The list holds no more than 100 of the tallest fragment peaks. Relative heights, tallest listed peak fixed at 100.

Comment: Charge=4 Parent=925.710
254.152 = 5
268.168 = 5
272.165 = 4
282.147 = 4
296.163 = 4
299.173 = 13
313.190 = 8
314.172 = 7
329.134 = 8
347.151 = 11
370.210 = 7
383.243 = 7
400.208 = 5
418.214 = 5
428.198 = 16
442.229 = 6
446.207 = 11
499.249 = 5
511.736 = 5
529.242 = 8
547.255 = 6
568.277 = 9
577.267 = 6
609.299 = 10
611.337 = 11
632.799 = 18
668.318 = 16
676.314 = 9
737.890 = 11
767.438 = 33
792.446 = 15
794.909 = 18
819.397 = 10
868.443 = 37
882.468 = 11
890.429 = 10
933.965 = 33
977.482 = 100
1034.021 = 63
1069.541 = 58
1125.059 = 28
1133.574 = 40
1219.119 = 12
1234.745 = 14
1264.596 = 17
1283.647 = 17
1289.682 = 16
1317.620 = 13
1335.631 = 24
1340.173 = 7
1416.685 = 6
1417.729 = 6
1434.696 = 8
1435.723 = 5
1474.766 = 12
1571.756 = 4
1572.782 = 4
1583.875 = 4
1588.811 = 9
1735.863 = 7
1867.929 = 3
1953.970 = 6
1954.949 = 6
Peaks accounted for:
| m/z | ion |
|---|---|
| 383.24 | y3 +HVK |
| 611.34 | y5 +PM |
| 767.44 | y6 +R |
| 882.47 | y7 +D |
| 1289.68 | y10 +FLF |
| 1417.73 | y11 +Q |
| 1474.77 | y12 +G |
| 737.89 | y12²⁺ |
| 1588.81 | y13 +N |
| 794.91 | y13²⁺ |
| 1735.86 | y14 +F |
| 868.44 | y14²⁺ |
| 933.97 | y15²⁺ +M |
| 1953.97 | y16 +S |
| 977.48 | y16²⁺ |
| 1034.02 | y17²⁺ +I |
| 1069.54 | y18²⁺ +A |
| 1133.57 | y19²⁺ +Q |
| 446.21 | b5 |
| 547.26 | b6 +T |
| 1264.60 | b12 |
| 1335.63 | b13 +A |
| 1434.70 | b14 +V |
| 1125.06 | y19-NH3²⁺ |
| 329.13 | b4-H2O |
| 428.20 | b5-H2O |
| 529.24 | b6-H2O |
| 676.31 | b7-H2O |
| 1317.62 | b13-H2O |
| 1416.69 | b14-H2O |
| 418.21 | a5 |
| 296.16 | internal-AIE-H2O |
| 299.17 | internal-AVQ |
| 313.19 | internal-QAI |
| 314.17 | internal-AIE |
| 370.21 | internal-AVQA |
| 442.23 | internal-EQAI |
Proposed peptides:
1. GMGTVTFEQAIEAVQAISMFNGQFLFDRPMHVK (0.99)
Chemical formula: C166H255N43O47S3 | Share of listed intensity explained: 76% | Bonds covered: 18 of 32 | Protein match: Myelin expression factor 2 (Myef2, Q8C854) | Species: Mus musculus | Order not shown by the fragments: G1-V5, F7-E12, F24-F26, P29-M30, H31-K33

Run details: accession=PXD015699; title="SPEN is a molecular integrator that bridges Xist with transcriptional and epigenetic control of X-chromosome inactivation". Organism(s): Mus musculus. Experimental condition: material: nuclear extract; extract: GFP-trap immunoprecipitate. Digestion: trypsin. Fragmentation was carried out by HCD, with Q Exactive HF-X as the instrument.